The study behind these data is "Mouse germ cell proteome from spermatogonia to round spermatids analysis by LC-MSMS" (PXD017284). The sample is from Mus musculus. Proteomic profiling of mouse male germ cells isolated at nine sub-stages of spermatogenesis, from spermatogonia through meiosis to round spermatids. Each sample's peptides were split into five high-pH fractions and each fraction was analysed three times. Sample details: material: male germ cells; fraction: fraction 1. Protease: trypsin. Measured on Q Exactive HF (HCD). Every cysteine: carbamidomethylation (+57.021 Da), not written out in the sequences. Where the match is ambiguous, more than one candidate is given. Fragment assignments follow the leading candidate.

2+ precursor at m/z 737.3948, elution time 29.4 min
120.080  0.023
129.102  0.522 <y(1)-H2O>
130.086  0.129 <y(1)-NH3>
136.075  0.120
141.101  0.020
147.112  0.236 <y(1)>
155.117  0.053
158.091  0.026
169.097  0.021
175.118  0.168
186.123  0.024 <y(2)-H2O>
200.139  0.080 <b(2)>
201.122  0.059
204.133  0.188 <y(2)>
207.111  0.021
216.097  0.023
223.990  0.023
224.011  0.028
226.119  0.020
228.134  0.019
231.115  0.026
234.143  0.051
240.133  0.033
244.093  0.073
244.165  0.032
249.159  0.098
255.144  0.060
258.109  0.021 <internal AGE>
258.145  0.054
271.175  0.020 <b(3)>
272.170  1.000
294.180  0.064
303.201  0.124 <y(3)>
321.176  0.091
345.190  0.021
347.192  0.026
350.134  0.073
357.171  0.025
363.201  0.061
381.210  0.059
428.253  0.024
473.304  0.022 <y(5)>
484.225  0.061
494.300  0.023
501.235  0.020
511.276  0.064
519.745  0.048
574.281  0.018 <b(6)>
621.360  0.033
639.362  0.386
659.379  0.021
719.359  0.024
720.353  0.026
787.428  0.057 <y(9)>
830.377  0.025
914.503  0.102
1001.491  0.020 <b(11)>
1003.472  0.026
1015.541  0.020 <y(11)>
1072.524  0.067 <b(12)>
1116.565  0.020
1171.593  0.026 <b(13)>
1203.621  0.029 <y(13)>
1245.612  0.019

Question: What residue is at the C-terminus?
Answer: Lysine, symbol K.

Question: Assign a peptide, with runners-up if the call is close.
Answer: KAASTDLGAGEAVVGK
How sure: almost certain
Also possible: nothing close

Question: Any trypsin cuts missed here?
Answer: 1, on the C-terminal side of K1.

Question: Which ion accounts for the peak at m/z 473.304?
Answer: m/z 473.304, ion y(5), the last 5 residues (AVVGK), charge 1+.

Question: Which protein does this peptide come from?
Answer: R3H domain containing 1 (R3hdm1, E9Q9Q2), residues 1004 to 1019.